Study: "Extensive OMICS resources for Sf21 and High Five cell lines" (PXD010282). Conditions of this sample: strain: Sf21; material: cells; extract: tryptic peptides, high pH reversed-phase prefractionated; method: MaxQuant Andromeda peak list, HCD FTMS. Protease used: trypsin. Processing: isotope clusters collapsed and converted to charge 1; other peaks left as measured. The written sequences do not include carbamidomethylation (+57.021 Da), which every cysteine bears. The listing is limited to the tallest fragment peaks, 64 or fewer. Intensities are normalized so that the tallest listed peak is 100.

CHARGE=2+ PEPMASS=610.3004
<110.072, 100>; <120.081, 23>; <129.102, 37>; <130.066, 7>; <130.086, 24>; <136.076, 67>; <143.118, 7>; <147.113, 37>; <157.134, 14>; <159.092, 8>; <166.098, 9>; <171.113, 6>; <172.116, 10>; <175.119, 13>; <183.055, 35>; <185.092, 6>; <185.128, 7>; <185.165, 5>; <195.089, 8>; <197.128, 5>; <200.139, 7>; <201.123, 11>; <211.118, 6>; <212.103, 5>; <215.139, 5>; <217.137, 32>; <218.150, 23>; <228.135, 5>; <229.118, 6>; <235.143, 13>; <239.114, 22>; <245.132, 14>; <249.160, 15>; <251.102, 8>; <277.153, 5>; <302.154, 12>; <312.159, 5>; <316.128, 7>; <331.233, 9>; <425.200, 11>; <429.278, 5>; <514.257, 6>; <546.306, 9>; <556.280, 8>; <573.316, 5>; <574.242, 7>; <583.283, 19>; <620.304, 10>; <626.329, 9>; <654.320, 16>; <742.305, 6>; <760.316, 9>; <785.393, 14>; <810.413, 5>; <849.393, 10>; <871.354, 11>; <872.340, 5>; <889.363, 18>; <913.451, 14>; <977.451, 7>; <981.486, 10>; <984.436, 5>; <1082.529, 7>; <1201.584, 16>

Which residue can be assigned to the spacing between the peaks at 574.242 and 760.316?
The gap comes to 186.074. The residue that fits is tryptophan (W), residue mass 186.079.

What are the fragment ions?
mz,ion
147.113,y1 +K
218.150,y2 +A
331.233,y3 +I
981.486,y8
1082.529,y9 +T
239.114,b2 +HT
574.242,b5 +GFM
760.316,b6 +W
889.363,b7 +E
129.102,y1-18
130.086,y1-17
200.139,y2-18
201.123,y2-17
742.305,b6-18
871.354,b7-18
984.436,b8-18
211.118,a2
110.072,imm. H
120.081,imm. F
159.092,imm. W

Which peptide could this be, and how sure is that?
  HTGFMWEIAK, probability 0.99

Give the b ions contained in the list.
b2, b5, b6 and b7.

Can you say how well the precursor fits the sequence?
Theoretical m/z = 610.3001, thus error = +0.6 ppm.

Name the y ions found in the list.
y1, y2, y3, y8 and y9.